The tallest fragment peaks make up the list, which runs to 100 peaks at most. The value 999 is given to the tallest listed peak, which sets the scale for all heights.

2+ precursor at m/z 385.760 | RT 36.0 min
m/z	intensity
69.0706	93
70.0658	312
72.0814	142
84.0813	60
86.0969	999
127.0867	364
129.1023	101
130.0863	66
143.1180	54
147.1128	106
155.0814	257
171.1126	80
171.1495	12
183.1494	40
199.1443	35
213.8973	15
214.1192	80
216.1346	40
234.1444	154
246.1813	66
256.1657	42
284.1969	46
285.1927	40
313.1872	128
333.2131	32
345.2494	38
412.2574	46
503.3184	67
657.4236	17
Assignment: LAVAGIVK - probable; alternatively IGGVVVVK - unlikely
Different peptides fit this precursor.
Elemental formula: C36H67N9O9
Calculated monoisotopic mass: 769.5062 Da
Intensity explained: 50%
Cleavages seen: 5 of 7
Precursor neutral mass: 769.505 Da
Order not shown by the fragments: A2-V3, A4-G5
Marked peaks for the leading candidate: Imm-V (72.08) | Imm-K-NH3 (84.08) | Imm-L/I (86.10) | y1-H2O (129.10) | y1-NH3 (130.09) | AV-CO internal (143.12) | y1 (147.11) | AV internal (171.11) | y2 (246.18) | b3 (284.20) | b5 (412.26) | y7 (657.42)

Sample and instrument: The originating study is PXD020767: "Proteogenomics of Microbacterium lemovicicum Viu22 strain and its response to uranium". The biological material was derived from Microbacterium sp. LEw-1055. Sample conditions: strain: Viu22. Protein cleavage by trypsin. Measured on Q Exactive HF.